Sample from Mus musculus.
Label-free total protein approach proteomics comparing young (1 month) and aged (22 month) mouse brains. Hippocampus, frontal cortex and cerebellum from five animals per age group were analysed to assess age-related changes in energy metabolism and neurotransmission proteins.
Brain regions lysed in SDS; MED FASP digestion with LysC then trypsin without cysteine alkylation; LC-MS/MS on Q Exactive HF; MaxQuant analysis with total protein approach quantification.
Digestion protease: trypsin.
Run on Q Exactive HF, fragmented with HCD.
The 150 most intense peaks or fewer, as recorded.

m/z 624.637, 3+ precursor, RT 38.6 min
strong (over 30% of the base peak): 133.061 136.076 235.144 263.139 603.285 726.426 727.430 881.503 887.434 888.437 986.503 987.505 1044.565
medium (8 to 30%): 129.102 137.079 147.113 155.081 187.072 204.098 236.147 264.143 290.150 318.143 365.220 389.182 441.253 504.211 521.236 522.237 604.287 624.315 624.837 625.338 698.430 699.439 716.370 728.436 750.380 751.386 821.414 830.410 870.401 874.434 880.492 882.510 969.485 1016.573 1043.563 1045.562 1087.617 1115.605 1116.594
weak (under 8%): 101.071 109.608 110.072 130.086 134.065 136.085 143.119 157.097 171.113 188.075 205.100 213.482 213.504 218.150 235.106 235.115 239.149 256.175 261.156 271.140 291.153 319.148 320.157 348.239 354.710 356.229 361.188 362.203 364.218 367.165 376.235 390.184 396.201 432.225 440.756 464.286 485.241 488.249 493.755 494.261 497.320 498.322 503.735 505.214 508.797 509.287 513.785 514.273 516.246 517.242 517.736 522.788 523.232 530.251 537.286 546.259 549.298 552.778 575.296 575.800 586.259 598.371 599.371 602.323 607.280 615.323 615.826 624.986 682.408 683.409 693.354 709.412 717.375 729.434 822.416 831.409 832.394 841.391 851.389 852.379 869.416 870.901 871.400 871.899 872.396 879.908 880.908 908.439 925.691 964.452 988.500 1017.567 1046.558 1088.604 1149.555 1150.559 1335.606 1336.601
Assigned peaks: 750.380 y7, 129.102 y1-H2O, 821.414 y8, 147.113 y1, 365.220 y3, 751.386 y7 13C, 517.242 b10-H2O^2, 822.416 y8 13C, 1335.606 y13, 110.072 imm(H), 218.150 y2, 546.259 y11-H2O^2, 879.908 y17^2, 509.287 a5, 464.286 y4, 171.113 b2, 130.086 y1-NH3, 537.286 b5, 964.452 b9, 851.389 y16^2, 101.071 imm(Q), 908.439 y9, 1336.601 y13 13C, 693.354 y6, 832.394 b8-H2O, 517.736 b10-NH3^2, 143.119 a2
Best candidate: LGTQHPESNSAGNDVFAK (0.90)
Chemical formula: C79H122N24O29 | Monoisotopic mass: 1870.8810 Da | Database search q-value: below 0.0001 | Protein: Chloride intracellular channel protein 6 (Clic6, Q8BHB9) | Order taken from the database: T3-H5, P6-N9, N13-D14